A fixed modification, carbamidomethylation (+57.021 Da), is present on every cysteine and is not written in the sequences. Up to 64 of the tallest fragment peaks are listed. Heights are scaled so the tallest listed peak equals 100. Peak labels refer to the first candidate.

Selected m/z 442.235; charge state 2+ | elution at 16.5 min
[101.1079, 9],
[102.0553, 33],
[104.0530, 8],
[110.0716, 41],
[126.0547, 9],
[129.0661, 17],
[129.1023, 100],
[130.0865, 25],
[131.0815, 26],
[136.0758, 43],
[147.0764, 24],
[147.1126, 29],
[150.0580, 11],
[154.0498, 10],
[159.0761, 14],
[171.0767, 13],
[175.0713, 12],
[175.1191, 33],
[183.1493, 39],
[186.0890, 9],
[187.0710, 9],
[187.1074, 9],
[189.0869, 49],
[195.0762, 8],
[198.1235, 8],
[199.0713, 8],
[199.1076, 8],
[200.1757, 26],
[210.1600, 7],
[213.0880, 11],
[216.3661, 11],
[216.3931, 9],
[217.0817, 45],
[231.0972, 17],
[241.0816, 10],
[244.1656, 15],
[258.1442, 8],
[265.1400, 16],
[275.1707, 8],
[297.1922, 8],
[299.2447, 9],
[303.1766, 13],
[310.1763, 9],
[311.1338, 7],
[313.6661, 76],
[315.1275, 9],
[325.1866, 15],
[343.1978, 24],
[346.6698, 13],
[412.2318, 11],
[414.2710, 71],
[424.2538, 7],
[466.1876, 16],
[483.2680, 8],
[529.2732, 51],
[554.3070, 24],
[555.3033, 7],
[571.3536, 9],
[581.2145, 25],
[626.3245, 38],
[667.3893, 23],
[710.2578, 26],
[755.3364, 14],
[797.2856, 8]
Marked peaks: 129.1023: y1-H2O, 189.0869: a2, 217.0817: b2, 110.0716: H immonium, 102.0553: E immonium, 147.1126: y1, 130.0865: y1-NH3, 554.3070: y5, 667.3893: y6, 412.2318: y3, 101.1079: K immonium, 483.2680: y4, 199.0713: b2-H2O, 258.1442: y2-NH3, 275.1707: y2
Ranking: {"SELAAHQK": "90%", "TDLM[Oxidation]FLK": "10%"}
Another sequence also explains some of the peaks.
Mods: none
Chemical formula: C37H62N12O13
Protein match: Proteasome subunit alpha type-1 (PSMA1, P25786)
Protein positions: 54-61
Order not fixed by the main ion series: S1-E2

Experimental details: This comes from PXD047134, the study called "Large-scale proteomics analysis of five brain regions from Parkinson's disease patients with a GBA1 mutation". Sample: Homo sapiens. Experimental condition: material: brain tissue; clinical group: idiopathic Parkinson's disease. Digestion was done with trypsin. The instrument was Q Exactive HF, and the fragmentation method was HCD.